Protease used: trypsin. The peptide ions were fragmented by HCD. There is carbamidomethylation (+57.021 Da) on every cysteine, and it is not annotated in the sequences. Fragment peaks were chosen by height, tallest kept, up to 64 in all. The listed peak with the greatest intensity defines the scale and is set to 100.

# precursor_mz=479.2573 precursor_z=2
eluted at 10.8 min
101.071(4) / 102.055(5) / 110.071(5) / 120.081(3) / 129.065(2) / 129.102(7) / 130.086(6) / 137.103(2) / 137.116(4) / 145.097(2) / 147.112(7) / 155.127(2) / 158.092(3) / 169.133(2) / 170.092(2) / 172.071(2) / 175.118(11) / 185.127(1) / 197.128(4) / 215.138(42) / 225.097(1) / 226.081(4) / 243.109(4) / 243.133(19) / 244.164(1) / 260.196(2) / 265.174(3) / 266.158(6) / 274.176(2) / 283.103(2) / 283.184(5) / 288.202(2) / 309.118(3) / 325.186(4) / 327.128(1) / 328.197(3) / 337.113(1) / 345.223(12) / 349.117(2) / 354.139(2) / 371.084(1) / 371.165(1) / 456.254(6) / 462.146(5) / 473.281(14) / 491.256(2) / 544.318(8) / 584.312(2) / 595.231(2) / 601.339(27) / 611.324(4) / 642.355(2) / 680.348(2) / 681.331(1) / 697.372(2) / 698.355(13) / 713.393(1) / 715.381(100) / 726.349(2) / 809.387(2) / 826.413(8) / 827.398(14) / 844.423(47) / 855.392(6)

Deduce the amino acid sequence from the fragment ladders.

The precursor appears at m/z 479.2573 with charge 2+; its neutral mass is 956.500 Da.

y series, reading in from the C-terminus, initial value water plus a proton (19.018):
y1 175.118: +156.100 = R
y2 288.202: +113.084 = L/I
y3 345.223: +57.021 = G
y4 473.281: +128.058 = Q
y5 544.318: +71.037 = A
y6 601.339: +57.021 = G
y7 715.381: +114.042 = N
y8 844.423: +129.042 = maybe E
Spacing between the final y ion and MH+: 113.08 = L/I

That gives L(129.042 Da)NGAQGLR; these steps do not settle the rest. Read L as L or I.

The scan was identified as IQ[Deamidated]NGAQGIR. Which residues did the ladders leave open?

129.042 Da is Q[Deamidated], whose residues add up to 129.043.
The whole peptide comes to 956.504 Da, against 956.500 measured.

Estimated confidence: almost certain, 99%
Identified fragments:
y1 +R: 175.12
y2 +I: 288.20
y3 +G: 345.22
y4 +Q: 473.28
y5 +A: 544.32
y6 +G: 601.34
y7 +N: 715.38
y8 +Q[Deamidated]: 844.42
b2 +IQ[Deamidated]: 243.13
y1-NH3: 158.09
y3-NH3: 328.20
y4-NH3: 456.25
y6-NH3: 584.31
y7-NH3: 698.36
y8-NH3: 827.40
a2: 215.14
GA internal: 129.07
NG internal: 172.07
NGA internal: 243.11
NGAQ internal: 371.17
Imm-Q: 101.07